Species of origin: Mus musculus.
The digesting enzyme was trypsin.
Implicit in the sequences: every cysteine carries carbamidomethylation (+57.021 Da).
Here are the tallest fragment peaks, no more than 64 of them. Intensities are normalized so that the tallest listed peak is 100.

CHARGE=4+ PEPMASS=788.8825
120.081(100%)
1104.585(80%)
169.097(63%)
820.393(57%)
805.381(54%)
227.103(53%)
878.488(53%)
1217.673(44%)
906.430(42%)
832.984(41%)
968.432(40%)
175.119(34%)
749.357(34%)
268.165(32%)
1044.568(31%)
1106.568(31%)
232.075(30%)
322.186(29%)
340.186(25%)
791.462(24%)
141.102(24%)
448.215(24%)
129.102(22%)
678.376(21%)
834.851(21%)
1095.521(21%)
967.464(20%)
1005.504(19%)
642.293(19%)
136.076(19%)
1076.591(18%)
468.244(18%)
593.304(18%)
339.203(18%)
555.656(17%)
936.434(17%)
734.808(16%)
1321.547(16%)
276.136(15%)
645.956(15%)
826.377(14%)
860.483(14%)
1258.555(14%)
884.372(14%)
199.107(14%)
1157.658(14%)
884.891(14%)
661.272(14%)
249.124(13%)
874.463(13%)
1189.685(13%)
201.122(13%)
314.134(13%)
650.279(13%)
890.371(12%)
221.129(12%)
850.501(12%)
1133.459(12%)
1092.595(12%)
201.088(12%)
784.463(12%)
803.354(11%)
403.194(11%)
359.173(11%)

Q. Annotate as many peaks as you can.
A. imm F at 120.081; y1 at 175.119; internal PAV at 268.165; internal SPE at 314.134; internal PAVA at 339.203; internal PEL at 340.186; y4 at 448.215; internal PAVAE at 468.244; y6 at 642.293; y18³⁺ at 645.956; y12²⁺ at 661.272; b5 at 678.376; y13²⁺ at 734.808; b6 at 791.462; y8-CH4SO at 826.377; y15²⁺ at 834.851; b7-H2O at 860.483; b7 at 878.488; y16²⁺ at 884.372; y8 at 890.371; y18-CH4SO²⁺ at 936.434; y18²⁺ at 968.432; a9 at 1076.591; b9 at 1104.585; y10 at 1133.459; b10 at 1217.673; y12 at 1321.547

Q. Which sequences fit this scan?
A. FRLNFLSPELPAVAEFSTNETM[Oxidation]GHSADR
Probability correct: 0.99

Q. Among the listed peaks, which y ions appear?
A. y1, y4, y6, y8, y10, y12, y13, y15, y16 and y18.

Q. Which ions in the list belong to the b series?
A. b5, b6, b7, b9 and b10.